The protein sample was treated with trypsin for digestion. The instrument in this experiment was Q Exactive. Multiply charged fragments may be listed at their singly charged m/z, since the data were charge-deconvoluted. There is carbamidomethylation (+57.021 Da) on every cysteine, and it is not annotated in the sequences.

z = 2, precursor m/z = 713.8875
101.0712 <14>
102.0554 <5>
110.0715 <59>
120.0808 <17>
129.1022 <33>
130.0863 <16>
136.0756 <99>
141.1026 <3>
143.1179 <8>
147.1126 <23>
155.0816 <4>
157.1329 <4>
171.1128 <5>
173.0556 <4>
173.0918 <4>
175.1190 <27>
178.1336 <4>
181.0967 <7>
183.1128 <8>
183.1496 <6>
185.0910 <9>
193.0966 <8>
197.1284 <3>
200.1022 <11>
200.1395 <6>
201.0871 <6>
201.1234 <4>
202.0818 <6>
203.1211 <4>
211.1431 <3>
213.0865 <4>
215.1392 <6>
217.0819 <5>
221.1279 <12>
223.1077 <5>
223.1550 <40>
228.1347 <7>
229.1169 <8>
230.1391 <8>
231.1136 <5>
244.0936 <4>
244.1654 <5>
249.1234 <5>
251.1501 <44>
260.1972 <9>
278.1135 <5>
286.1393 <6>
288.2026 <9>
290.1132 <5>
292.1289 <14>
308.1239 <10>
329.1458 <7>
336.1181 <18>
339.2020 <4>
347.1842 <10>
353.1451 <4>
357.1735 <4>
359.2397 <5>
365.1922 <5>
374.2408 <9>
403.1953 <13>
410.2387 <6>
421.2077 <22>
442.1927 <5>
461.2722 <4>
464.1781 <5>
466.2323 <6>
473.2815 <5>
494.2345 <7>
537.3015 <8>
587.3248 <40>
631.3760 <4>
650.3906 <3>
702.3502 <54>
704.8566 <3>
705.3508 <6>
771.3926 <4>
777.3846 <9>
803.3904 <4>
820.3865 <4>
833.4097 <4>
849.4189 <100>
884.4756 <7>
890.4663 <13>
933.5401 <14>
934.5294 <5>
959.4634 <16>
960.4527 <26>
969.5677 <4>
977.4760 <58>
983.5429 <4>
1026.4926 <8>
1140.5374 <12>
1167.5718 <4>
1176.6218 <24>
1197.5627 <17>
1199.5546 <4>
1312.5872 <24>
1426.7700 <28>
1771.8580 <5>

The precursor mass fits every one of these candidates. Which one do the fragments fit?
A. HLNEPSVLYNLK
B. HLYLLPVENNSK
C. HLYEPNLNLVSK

The answer is HLNEPSVLYNLK, option A.

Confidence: 0.99
Peak identities: 147.1126 y1; 260.1972 y2; 374.2408 y3; 537.3015 y4; 650.3906 y5; 933.5401 y8; 1176.6218 y10; 251.1501 b2; 365.1922 b3; 494.2345 b4; 777.3846 b7; 890.4663 b8; 1167.5718 b10; 129.1022 y1-H2O; 130.0863 y1-NH3; 410.2387 y7-NH3++; 347.1842 b3-H2O; 223.1550 a2; 1426.7700 prec; 357.1735 internal LNE; 102.0554 E immonium; 110.0715 H immonium; 136.0756 Y immonium